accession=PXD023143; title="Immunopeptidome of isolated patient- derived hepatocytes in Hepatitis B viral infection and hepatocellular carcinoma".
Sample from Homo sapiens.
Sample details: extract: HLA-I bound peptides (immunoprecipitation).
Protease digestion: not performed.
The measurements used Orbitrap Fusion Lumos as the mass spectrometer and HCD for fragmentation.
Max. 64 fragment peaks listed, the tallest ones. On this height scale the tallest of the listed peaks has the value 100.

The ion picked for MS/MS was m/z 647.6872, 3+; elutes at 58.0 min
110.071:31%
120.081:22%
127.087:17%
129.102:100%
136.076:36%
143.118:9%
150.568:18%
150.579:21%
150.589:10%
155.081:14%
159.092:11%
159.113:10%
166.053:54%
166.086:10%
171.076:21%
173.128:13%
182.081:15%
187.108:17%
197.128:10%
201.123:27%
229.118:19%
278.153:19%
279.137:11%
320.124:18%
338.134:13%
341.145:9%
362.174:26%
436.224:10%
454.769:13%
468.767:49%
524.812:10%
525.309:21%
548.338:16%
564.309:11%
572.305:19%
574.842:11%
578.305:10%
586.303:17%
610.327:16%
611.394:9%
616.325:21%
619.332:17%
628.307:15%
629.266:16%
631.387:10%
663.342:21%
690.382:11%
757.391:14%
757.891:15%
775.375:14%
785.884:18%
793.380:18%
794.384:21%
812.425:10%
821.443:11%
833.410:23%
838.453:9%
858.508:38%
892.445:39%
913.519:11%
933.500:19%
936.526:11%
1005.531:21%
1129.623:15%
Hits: {"LSVKAQTAHIVLEDGTKM": "near certain, 99%"}
Modified residues: none
Calculated mass: 1940.0401 Da
Precursor error: -0.2 ppm
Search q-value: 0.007
From protein: Carbamoyl-phosphate synthase [ammonia], mitochondrial (CPS1, P31327)
Residues: 39-56
Species: Homo sapiens
Observed mass: 1940.040 Da
Explained peaks:
110.071:31% [imm H]
120.081:22% [unknown]
127.087:17% [unknown]
129.102:100% [unknown]
136.076:36% [unknown]
143.118:9% [unknown]
150.568:18% [unknown]
150.579:21% [unknown]
150.589:10% [unknown]
155.081:14% [unknown]
159.092:11% [unknown]
159.113:10% [unknown]
166.053:54% [unknown]
166.086:10% [unknown]
171.076:21% [unknown]
173.128:13% [a2]
182.081:15% [unknown]
187.108:17% [unknown]
197.128:10% [unknown]
201.123:27% [b2]
229.118:19% [unknown]
278.153:19% [y2]
279.137:11% [unknown]
320.124:18% [unknown]
338.134:13% [unknown]
341.145:9% [unknown]
362.174:26% [y3-NH3]
436.224:10% [y4]
454.769:13% [unknown]
468.767:49% [b9(2+)]
524.812:10% [unknown]
525.309:21% [b10(2+)]
548.338:16% [unknown]
564.309:11% [unknown]
572.305:19% [unknown]
574.842:11% [b11(2+)]
578.305:10% [unknown]
586.303:17% [unknown]
610.327:16% [unknown]
611.394:9% [unknown]
616.325:21% [unknown]
619.332:17% [unknown]
628.307:15% [unknown]
629.266:16% [unknown]
631.387:10% [b12(2+)]
663.342:21% [unknown]
690.382:11% [unknown]
757.391:14% [y14(2+)]
757.891:15% [y14(2+) 13C]
775.375:14% [y7-H2O]
785.884:18% [unknown]
793.380:18% [y7]
794.384:21% [unknown]
812.425:10% [y15-H2O(2+)]
821.443:11% [y15(2+)]
833.410:23% [unknown]
838.453:9% [unknown]
858.508:38% [unknown]
892.445:39% [y8]
913.519:11% [unknown]
933.500:19% [unknown]
936.526:11% [b9]
1005.531:21% [y9]
1129.623:15% [unknown]